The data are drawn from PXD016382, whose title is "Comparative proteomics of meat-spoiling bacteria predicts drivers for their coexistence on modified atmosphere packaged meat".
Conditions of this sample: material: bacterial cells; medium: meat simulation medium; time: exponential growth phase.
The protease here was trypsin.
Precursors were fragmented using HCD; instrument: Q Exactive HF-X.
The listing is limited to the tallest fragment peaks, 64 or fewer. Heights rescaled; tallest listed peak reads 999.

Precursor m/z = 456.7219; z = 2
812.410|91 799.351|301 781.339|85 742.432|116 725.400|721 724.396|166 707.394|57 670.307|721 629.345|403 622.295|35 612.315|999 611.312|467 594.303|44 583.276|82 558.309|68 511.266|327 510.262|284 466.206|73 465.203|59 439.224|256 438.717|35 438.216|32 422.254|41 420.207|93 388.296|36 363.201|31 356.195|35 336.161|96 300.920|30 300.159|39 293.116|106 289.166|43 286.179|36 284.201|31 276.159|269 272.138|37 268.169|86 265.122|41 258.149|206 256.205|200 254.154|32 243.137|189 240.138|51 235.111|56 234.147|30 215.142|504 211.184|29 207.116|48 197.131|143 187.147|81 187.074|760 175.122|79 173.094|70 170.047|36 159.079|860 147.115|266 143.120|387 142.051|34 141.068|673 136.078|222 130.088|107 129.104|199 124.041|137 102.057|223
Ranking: {"IESYMNR": 0.99}
Chemical formula: C38H61N11O13S
Precursor error: +13.3 ppm
Explained intensity: 21%
Cleavages seen: 6 of 6
Source protein: Uncharacterized protein (CKN69_07430, A0A2R7ZQK5)
Taxon: Carnobacterium divergens
Observed mass: 911.429 Da
Assigned peaks: imm. E = 102.06; imm. Y = 136.08; y1 = 175.12; a2 = 215.14; b2 = 243.14; y2-17 = 272.14; y2 = 289.17; y3 = 420.21; y4 = 583.28; y5 = 670.31; y6-18 = 781.34; y6 = 799.35
Further peaks fit a co-eluting peptide: GEITAYEK (2+, m/z 455.74): y1 = 147.12; b2 = 187.07; y2 = 276.16; b3 = 300.16; y3 = 439.22; y4 = 510.26; y5 = 611.31; y6 = 724.40